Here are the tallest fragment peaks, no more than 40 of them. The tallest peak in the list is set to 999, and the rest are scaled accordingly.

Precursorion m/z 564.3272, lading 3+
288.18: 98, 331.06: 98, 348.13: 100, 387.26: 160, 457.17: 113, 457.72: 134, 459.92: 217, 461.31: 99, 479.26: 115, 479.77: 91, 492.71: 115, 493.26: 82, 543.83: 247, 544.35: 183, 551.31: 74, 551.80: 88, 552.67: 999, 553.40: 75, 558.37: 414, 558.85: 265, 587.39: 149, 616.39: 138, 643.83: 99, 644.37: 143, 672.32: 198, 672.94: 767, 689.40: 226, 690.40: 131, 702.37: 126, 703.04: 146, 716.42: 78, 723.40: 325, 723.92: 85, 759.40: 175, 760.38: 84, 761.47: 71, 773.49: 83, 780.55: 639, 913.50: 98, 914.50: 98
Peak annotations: {"288.18": "y2 +LR", "587.39": "y5 +TVV", "716.42": "y6 +E", "773.49": "y7 +G", "461.31": "b2 +[TMTpro]-VG", "689.40": "b4 +VE", "459.92": "b7++ +AGT", "552.67": "b9++ +GE", "702.37": "b12++ +TVV", "759.40": "b13++ +L", "543.83": "b9-H2O++", "387.26": "y3 or y7++", "558.37": "precursor-H2O+++", "690.40": "b4 M+1"}
Putative peptide: [TMTpro]-VGVEAGTGETVVLR, near certain
Chemical formula: C67[13C]7H128N18[15N]2O24
Precursor mass error: +0.7 ppm
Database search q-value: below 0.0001
Organism: Streptomyces formicae
Precursor neutral mass: 1689.960 Da

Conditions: Taxon: Streptomyces formicae. Proteins were digested with trypsin. Spectra were recorded on Orbitrap Eclipse using CID fragmentation. The fragment scans are low resolution (about ±0.5 m/z).